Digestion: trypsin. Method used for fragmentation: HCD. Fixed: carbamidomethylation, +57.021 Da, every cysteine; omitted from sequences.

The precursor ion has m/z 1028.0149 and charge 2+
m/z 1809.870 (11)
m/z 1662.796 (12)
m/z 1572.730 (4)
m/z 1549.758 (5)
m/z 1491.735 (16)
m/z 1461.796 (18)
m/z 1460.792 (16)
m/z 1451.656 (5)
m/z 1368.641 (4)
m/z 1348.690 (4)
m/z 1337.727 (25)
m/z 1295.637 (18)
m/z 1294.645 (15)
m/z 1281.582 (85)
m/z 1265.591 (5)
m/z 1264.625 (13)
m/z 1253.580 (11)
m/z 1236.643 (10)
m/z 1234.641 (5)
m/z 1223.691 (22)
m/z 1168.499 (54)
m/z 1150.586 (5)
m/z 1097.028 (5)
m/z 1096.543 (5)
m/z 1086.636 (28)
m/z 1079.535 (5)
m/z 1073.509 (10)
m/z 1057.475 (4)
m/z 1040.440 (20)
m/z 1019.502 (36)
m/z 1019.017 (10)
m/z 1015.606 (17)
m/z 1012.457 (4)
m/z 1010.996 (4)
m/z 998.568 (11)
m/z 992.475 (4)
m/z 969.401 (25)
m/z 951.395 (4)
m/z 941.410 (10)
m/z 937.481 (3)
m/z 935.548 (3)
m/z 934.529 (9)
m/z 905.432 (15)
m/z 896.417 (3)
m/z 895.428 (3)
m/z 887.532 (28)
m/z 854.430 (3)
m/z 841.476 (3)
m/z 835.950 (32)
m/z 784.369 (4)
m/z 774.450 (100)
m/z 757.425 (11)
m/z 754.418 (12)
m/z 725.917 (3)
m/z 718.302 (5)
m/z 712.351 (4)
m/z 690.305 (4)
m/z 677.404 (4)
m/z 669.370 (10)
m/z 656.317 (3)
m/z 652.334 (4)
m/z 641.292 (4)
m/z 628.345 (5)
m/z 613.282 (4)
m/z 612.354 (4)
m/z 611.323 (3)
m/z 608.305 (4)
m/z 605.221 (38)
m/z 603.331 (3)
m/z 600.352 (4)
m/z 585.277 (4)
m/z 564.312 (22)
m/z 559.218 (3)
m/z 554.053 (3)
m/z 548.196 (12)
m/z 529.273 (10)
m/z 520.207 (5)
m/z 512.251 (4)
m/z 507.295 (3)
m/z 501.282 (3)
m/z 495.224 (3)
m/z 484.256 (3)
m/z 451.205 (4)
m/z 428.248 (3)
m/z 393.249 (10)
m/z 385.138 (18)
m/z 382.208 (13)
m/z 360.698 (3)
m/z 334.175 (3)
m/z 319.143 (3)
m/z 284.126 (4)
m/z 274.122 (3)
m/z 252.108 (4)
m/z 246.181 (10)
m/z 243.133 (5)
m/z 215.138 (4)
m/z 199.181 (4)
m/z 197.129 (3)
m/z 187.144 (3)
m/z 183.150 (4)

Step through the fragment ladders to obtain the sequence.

Neutral precursor mass: 2054.015 Da, from m/z 1028.0149 at charge 2+.

Series: y; read from: C-terminus; start: water plus a proton (19.018):
y2 246.181: +227.163 = a mass that would fit K + V
y3 393.249: +147.068 = F
y4 507.295: +114.046 = N
y5 564.312: +57.017 = G
y6 677.404: +113.092 = L/I
y7 774.450: +97.046 = P
y8 887.532: +113.082 = L/I
y9 1015.606: +128.074 = Q
y10 1086.636: +71.030 = A
y11 1223.691: +137.055 = H
y12 1337.727: +114.036 = N
From the final y ion to the whole peptide (MH+): 717.30 = an unread stretch

The b series is read from the N-terminus and starts from a proton (1.007):
b 385.138: +384.131 = an unread stretch
b 548.196: +163.058 = Y
b 605.221: +57.025 = G
b 718.302: +113.081 = L/I
b 969.401: +251.099 = a mass that would fit H + N
b 1040.440: +71.039 = A
b 1168.499: +128.059 = Q
b 1281.582: +113.083 = L/I
b 1491.735: +210.153 = a mass that would fit L/I + P
b 1662.796: +171.061 = a mass that would fit G + N
b 1809.870: +147.074 = F
From: last b ion; to: whole peptide (MH+ - H2O); difference: 227.14 = a mass that would fit A + R, or L/I + N, or Q + V

So far the sequence reads (384.131 Da)YGLNHAQLPLGNF(227.163 Da), with masses in place of the unread parts. I and L are not distinguished.

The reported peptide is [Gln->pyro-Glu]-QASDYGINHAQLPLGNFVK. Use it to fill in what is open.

- [Gln->pyro-Glu]-QASD: calculated 384.128, observed 384.131
- VK: calculated 227.163, observed 227.163
The whole peptide comes to 2054.022 Da, against 2054.015 measured.

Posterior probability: 99%
Ion assignments: {"774.450": "y7", "1281.582": "b12", "1168.499": "b11", "605.221": "b6", "1019.502": "precursor-NH3²⁺", "835.950": "y15²⁺", "1086.636": "y10", "887.532": "y8", "969.401": "b9", "1337.727": "y12", "1223.691": "y11", "564.312": "y5", "1040.440": "b10", "385.138": "b4", "1015.606": "y9", "1491.735": "b14", "905.432": "b17²⁺", "382.208": "PLGN internal", "548.196": "b5", "1662.796": "b16", "754.418": "y14²⁺", "757.425": "y7-NH3", "998.568": "y9-NH3", "1809.870": "b17", "246.181": "y2", "669.370": "y12²⁺", "941.410": "a9", "1019.017": "precursor-H2O²⁺", "393.249": "y3", "529.273": "PLGNF internal", "520.207": "a5", "718.302": "b7", "628.345": "PLGNFV internal", "451.205": "NHAQ internal", "677.404": "y6", "641.292": "b12²⁺", "951.395": "b9-H2O", "612.354": "y11²⁺", "252.108": "NH internal", "690.305": "a7", "896.417": "b17-H2O²⁺", "507.295": "y4", "319.143": "GNF internal", "725.917": "y13²⁺", "334.175": "YGI internal"}